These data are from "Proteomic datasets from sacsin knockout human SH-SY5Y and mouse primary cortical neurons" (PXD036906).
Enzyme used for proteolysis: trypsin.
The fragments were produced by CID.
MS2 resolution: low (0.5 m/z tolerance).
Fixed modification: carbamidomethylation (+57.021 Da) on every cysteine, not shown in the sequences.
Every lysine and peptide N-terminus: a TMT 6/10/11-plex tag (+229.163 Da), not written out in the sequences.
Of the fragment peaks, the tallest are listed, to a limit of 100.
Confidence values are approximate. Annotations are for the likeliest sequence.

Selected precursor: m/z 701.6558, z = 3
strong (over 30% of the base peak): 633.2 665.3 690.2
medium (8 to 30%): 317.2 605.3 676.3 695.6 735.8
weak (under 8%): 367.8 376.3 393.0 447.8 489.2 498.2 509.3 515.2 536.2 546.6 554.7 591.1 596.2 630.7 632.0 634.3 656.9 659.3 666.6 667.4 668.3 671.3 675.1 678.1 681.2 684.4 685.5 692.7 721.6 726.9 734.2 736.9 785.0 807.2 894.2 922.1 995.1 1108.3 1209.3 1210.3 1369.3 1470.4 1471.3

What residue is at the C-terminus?
The residue is lysine (K).

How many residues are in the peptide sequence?
13 residues.

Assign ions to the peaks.
y1 (376.3); y2 (536.2); y3 (633.2); y3^2 (317.2); y4 (734.2); y4^2 (367.8); y5 (894.2); y5^2 (447.8); y6^2 (498.2); b3 (515.2); b7 (1108.3); b7^2 (554.7); b8 (1209.3); b8^2 (605.3); b10 (1470.4); b10^2 (735.8); b9-H2O^2 (676.3); p-H2O^3 (695.6); y3+i (634.3); b8+i (1210.3); b10+i (1471.3)

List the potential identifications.
GEVSCCWTCTPCK [99%]

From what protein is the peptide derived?
Metabotropic glutamate receptor 5 (Grm5, Q3UVX5), residues 525 to 537.

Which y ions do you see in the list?
y1, y2, y3, y4, y5 and y6.